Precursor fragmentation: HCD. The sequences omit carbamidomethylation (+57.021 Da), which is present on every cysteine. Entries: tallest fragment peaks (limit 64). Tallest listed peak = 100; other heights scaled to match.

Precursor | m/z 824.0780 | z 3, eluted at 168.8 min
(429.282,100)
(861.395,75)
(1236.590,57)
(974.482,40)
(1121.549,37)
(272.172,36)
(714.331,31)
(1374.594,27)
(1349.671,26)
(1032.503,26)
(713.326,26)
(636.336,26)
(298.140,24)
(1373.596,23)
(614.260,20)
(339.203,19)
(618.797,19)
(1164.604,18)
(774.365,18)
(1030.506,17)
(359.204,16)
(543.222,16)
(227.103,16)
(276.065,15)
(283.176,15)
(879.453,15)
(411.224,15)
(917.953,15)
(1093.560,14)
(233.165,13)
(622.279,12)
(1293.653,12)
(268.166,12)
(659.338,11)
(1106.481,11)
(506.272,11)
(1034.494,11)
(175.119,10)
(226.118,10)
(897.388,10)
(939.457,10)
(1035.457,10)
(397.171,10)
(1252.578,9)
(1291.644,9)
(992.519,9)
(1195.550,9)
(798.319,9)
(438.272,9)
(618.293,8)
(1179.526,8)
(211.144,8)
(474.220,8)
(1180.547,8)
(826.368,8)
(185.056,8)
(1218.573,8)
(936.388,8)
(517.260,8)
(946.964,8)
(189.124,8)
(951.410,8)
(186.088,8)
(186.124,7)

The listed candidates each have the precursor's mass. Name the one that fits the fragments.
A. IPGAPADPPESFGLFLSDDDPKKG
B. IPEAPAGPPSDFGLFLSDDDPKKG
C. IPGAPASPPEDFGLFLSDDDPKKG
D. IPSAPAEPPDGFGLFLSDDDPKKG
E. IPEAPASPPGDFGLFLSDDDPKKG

B, i.e. IPEAPAGPPSDFGLFLSDDDPKKG.

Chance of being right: 99%
Peak identities:
- y4, 429.282
- y8, 861.395
- b13, 1236.590
- y9, 974.482
- y10, 1121.549
- b14, 1349.671
- b11, 1032.503
- b7, 636.336
- internal PEA, 298.140
- y7, 774.365
- y20++, 1030.506
- internal PE, 227.103
- b4, 411.224
- y17++, 917.953
- y6, 659.338
- internal PAG, 226.118
- internal PPSD, 397.171
- y12, 1291.644
- b2, 211.144
- b13-H2O, 1218.573
- y2-H2O, 186.124